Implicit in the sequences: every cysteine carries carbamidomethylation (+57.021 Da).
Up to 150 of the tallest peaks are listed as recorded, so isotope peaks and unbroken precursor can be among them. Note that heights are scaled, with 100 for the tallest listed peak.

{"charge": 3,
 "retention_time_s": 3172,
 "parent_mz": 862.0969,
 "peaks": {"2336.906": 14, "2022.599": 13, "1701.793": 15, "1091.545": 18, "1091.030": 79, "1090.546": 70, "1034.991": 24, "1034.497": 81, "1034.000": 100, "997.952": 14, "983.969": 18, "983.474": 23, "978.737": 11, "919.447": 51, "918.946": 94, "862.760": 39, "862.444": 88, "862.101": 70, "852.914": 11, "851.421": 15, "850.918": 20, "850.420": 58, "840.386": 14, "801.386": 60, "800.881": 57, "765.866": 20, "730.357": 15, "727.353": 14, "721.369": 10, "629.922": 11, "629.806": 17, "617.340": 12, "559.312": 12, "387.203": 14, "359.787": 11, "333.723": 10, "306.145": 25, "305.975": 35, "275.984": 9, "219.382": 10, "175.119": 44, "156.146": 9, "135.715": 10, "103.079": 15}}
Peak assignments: 175.119 is y1; 306.145 is b3; 387.203 is b4-H2O; 629.806 is y13++; 800.881 is y17++; 801.386 is y17++ isotope; 850.420 is y18++; 850.918 is y18++ isotope; 851.421 is y18++ 2nd isotope; 862.101 is p+++; 918.946 is y19++; 919.447 is y19++ isotope; 983.474 is y20++; 983.969 is y20++ isotope; 1034.000 is y21++; 1034.497 is y21++ isotope; 1034.991 is y21++ 2nd isotope; 1090.546 is y22++; 1091.030 is b22++
Matches:
1. FGTVLTEHVAAAELGARGEEAAGGDR (prob. 90%)
Modifications: none; Elemental formula: C109H174N34O39; Theoretical neutral mass: 2583.2677 Da; Intensity explained: 68%; Protein match: 5-hydroxymethyl-dUMP N-hydrolase (DNPH1, O43598); Residues: 49-74

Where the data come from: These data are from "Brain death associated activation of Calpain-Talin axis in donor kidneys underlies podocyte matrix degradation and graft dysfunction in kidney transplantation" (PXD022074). Sample from Homo sapiens. Recorded for this sample: run type: fraction series; material: kidney cortex biopsy, pooled; fraction: gel slice 21. The proteins underwent trypsin digestion. Mass spectrometer: Q Exactive HF.